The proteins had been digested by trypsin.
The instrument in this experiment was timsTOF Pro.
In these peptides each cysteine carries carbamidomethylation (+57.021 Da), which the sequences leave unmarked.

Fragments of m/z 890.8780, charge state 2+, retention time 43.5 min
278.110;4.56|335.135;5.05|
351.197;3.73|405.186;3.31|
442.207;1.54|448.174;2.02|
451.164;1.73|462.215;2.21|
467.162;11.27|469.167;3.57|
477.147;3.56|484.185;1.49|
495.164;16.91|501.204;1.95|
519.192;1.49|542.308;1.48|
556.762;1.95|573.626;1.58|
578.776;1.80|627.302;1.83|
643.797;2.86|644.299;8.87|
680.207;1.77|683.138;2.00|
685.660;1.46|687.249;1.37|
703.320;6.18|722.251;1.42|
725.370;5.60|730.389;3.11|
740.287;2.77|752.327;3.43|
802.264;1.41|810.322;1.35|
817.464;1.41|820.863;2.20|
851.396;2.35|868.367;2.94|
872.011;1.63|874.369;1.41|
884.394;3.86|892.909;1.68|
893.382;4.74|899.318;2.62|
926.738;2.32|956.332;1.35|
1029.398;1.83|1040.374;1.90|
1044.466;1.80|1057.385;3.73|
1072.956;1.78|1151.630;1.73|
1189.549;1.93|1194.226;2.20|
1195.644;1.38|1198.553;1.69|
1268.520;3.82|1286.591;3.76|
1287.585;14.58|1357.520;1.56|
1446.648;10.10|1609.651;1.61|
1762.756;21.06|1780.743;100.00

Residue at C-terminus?
That is lysine (K).

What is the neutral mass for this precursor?
Take the m/z, subtract 1.00728, multiply what remains by 2, and you get 1779.741 Da.

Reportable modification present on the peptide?
Nope.

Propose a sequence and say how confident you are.
YNGCPFCGTPFEFGK (near certain)

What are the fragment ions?
b2+ at 278.11 | b3+ at 335.14 | y3+ at 351.20 | b4-H2O+ at 477.15 | b4+ at 495.16 | y5+ at 627.30 | y11++ at 643.80 | b6-NH3+ at 722.25 | y13++ at 752.33 | b7+ at 899.32 | b8+ at 956.33 | b9-NH3+ at 1040.37 | b9+ at 1057.39 | y10+ at 1189.55 | y11+ at 1286.59 | precursor+ at 1780.74

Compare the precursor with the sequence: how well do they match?
Taking 890.8765 as the calculated m/z, the error equals +1.6 ppm.